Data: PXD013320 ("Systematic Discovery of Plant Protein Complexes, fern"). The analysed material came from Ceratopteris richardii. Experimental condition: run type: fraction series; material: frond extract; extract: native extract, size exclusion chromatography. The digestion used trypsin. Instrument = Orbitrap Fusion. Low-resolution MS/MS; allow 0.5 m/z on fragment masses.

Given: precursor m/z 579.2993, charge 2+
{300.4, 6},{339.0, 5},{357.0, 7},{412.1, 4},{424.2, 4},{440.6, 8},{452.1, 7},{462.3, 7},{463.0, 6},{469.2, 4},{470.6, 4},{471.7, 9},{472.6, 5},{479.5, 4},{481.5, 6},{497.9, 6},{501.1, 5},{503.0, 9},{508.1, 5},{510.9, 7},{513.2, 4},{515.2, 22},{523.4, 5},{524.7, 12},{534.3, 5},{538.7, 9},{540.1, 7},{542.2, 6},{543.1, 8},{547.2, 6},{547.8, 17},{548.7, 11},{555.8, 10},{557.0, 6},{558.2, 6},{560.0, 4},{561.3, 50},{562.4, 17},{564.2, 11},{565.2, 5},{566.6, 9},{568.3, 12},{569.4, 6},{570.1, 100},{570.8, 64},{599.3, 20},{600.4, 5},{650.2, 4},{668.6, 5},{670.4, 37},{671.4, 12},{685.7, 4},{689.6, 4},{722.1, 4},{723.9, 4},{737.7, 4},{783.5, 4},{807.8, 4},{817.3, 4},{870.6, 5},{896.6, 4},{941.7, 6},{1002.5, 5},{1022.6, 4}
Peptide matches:
#1 ESASIAHTVSR [very strong, 99%]
Calculated monoisotopic mass: 1156.5836 Da | Error: +0.3 ppm | Share of listed intensity explained: 35% | Bond coverage: 8 of 10 | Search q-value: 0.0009 | From protein: Lon protease homolog, mitochondrial (KP509_03G097000, A0A8T2VDV7) | Position in protein: 1044-1054 | Organism: Ceratopteris richardii
Peak annotations: {"y4": 462.3, "y5": 599.3, "y6": 670.4, "y7": 783.5, "y8": 870.6, "y9": 941.7, "y9 2+": 471.7, "y10 2+": 515.2, "b9": 896.6, "parent-H2O 2+": 570.1, "y5 isotope": 600.4, "y6 isotope": 671.4}